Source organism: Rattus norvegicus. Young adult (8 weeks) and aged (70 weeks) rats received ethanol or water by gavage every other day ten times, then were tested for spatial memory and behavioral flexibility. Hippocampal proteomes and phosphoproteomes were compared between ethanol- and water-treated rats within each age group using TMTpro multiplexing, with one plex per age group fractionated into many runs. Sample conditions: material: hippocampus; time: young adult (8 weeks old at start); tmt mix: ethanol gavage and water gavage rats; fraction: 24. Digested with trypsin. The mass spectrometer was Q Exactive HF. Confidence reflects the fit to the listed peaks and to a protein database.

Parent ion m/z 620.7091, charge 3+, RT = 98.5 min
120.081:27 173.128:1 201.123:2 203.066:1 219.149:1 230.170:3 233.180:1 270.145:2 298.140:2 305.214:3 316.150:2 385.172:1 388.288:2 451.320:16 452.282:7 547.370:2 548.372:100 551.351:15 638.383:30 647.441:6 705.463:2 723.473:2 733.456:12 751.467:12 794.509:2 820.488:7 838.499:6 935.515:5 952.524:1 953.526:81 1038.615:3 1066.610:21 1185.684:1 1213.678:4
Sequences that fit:
  [+304.2071]-FVSISDLFVPK[+304.2071]: 0.99
Mods: a TMTpro tag on the N-terminus and a TMTpro tag on K11 | Formula: C77[13C]14H144N14[15N]4O22 | Calculated monoisotopic mass: 1859.1054 Da | Error: +0.1 ppm | Cleavages seen: 10 of 10 | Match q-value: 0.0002 | Source protein: Rab GDP dissociation inhibitor beta (Gdi2, P50399) | Location: 380-390 | Organism: Rattus norvegicus | Measured neutral mass: 1859.105 Da | Stretches of unproven order: none
Explained peaks: y1 at 451.320; y2 at 548.372; y3 at 647.441; y4 at 794.509; b1 at 452.282; b2 at 551.351; b3 at 638.383; b4 at 751.467; b5 at 838.499; b6 at 953.526; b7 at 1066.610; b8 at 1213.678; b4-H2O at 733.456; b5-H2O at 820.488; b6-H2O at 935.515; a4 at 723.473; a7 at 1038.615; a8 at 1185.684; internal-SI-CO at 173.128; internal-SI at 201.123; internal-SD at 203.066; internal-ISD-H2O at 298.140; internal-ISD at 316.150; F immonium at 120.081; cleaved tag at 305.214